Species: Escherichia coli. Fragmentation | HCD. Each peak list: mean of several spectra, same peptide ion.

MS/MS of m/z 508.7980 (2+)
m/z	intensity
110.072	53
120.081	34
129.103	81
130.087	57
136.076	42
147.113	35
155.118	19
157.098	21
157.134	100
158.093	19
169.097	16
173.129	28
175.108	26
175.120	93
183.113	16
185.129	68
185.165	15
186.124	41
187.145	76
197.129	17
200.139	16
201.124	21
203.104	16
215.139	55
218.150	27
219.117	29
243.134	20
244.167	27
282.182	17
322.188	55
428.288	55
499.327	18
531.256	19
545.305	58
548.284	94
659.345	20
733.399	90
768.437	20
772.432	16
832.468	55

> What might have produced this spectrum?
ALVGKPEFR [0.99]

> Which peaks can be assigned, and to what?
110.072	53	?
120.081	34	immonium F
129.103	81	int(VG-CO)
130.087	57	?
136.076	42	?
147.113	35	?
155.118	19	?
157.098	21	int(VG)
157.134	100	a2
158.093	19	y1-NH3
169.097	16	?
173.129	28	?
175.108	26	?
175.120	93	y1
183.113	16	?
185.129	68	b2
185.165	15	?
186.124	41	int(GK)
187.145	76	?
197.129	17	?
200.139	16	?
201.124	21	?
203.104	16	?
215.139	55	?
218.150	27	?
219.117	29	?
243.134	20	?
244.167	27	?
282.182	17	?
322.188	55	y2
428.288	55	?
499.327	18	?
531.256	19	y4-NH3
545.305	58	?
548.284	94	y4
659.345	20	?
733.399	90	y6
768.437	20	?
772.432	16	?
832.468	55	y7